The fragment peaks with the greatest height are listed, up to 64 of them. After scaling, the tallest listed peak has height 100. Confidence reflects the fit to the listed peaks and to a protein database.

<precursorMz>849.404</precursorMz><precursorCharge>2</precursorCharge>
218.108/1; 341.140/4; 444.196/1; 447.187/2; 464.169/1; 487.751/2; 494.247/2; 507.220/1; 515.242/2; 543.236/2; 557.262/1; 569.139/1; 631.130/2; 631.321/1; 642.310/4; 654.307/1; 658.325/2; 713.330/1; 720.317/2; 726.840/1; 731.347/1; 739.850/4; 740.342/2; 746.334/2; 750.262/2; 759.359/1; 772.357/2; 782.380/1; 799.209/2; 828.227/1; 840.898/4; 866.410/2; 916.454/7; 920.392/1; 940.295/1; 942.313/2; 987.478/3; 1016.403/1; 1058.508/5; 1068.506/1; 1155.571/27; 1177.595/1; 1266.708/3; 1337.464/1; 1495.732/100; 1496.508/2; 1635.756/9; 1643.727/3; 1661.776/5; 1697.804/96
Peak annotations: y8 = 916.454 | y9 = 987.478 | y9^2 = 494.247 | y10 = 1058.508 | y11 = 1155.571 | y12^2 = 642.310 | y14 = 1495.732 | b5 = 543.236 | b8 = 782.380 | b11 = 1068.506 | y14-NH3^2 = 739.850 | a5 = 515.242 | p-NH3^2 = 840.898 | p = 1697.804
First choice: TTPDQPAATGQPLTHY 0.75
Measured neutral mass: 1696.793 Da

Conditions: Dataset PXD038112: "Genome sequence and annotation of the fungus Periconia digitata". This one is from Periconia digitata. Enzyme used for proteolysis: trypsin. These spectra were measured on timsTOF Pro.